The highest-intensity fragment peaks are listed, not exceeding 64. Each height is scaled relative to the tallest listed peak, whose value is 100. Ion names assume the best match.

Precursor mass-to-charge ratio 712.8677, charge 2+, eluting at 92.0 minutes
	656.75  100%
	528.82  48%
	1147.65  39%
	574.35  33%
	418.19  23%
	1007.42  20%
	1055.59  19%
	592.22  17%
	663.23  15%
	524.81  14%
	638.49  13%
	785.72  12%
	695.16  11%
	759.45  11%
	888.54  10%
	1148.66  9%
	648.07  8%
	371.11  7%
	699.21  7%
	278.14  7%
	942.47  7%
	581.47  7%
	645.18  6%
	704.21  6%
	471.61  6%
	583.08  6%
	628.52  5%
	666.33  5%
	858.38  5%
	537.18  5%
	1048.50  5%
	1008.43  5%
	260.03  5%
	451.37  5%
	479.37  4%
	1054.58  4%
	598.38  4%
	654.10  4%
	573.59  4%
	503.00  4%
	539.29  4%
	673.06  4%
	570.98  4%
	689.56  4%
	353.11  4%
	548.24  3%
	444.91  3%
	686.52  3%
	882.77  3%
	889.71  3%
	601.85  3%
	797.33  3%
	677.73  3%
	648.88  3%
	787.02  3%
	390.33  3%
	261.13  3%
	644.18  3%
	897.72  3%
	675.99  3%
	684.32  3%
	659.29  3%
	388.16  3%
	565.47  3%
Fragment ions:
278.14	y2 +QM
537.18	y4 +C(cam)V
666.33	y5 +E
797.33	y6 +M
1007.42	y8 +PL
418.19	b1 +(tmtpro)-L
628.52	b3 +PL
759.45	b4 +M
888.54	b5 +E
1048.50	b6 +C(cam)
1147.65	b7 +V
390.33	a1
889.71	b5 13C
1008.43	y8 13C
1148.66	b7 13C
Ranked matches:
#1 (tmtpro)-LPLMEC(cam)VQM (confidence 99%)
Modified residues: a TMTpro tag on the N-terminus and carbamidomethylation on C6 | Molecular formula: C55[13C]7H106N12[15N]2O17S3 | Precursor error: +0.7 ppm | Share of listed intensity explained: 26% | Cleavages seen: 6 of 8 | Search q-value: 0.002 | Specificity: one end was not made by the enzyme

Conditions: Sample from Homo sapiens. Conditions of this sample: material: retina (macular punch inferior to fovea); mixed in multiplex: post-mortem interval 12 h and 18 h, 7 donors; fraction: high pH fraction 28% acetonitrile. Proteins were subjected to digestion with trypsin. Fragmentation: CID; instrument: Orbitrap Eclipse. Low-resolution MS/MS; allow 0.5 m/z on fragment masses.